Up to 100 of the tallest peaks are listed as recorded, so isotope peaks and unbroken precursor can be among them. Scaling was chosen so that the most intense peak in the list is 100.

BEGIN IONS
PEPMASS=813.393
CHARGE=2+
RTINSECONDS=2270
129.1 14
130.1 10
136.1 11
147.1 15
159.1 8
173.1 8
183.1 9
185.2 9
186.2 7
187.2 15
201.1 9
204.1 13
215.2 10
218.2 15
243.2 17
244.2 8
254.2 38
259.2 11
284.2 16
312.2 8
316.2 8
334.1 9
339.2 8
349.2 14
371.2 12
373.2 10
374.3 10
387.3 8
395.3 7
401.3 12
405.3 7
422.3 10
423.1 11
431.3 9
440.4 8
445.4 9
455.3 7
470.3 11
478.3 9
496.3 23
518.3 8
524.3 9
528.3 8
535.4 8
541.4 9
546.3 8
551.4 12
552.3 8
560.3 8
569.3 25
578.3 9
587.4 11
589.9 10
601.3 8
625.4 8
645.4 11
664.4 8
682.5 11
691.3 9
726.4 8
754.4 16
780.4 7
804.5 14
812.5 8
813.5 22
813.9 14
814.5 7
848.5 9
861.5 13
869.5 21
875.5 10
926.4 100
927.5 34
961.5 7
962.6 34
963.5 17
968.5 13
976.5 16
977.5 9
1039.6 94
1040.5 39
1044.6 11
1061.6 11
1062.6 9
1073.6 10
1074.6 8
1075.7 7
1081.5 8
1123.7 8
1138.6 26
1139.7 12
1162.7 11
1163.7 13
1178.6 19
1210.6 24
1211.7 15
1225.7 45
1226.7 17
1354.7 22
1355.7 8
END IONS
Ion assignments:
m/z 147.1: y1
m/z 218.2: y2
m/z 349.2: y3
m/z 496.3: y4
m/z 625.4: y5
m/z 754.4: y6
m/z 869.5: y7
m/z 926.4: y8
m/z 1039.6: y9
m/z 1138.6: y10
m/z 1225.7: y11
m/z 1354.7: y12
m/z 159.1: b2
m/z 401.3: b4
m/z 587.4: b6
m/z 129.1: y1-H2O
m/z 201.1: y2-NH3
m/z 478.3: y4-H2O
m/z 254.2: b3-H2O
m/z 470.3: b5-H2O
m/z 569.3: b6-H2O
m/z 682.5: b7-H2O
m/z 373.2: a4
m/z 804.5: precursor-H2O^2+
m/z 927.5: y8 iso1
m/z 1040.5: y9 iso1
m/z 1139.7: y10 iso1
m/z 1226.7: y11 iso1
m/z 1355.7: y12 iso1
Sequence: GTIESVLGDEEFMAK (confidence 0.99)
Calculated monoisotopic mass: 1624.7654 Da; Intensity explained: 48%; Cleavages seen: 13 of 14; Neutral mass: 1624.771 Da

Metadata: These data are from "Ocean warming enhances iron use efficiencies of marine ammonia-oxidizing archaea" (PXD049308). The biological material was derived from Nitrosopumilus maritimus SCM1. Recorded for this sample: strain: SCM1; material: whole cells; medium: trace metal clean medium with 1 mM ammonia. The sample was digested using trypsin. Note that the instrument was Orbitrap Fusion. Fragments were measured at unit resolution, so match them within 0.5 m/z.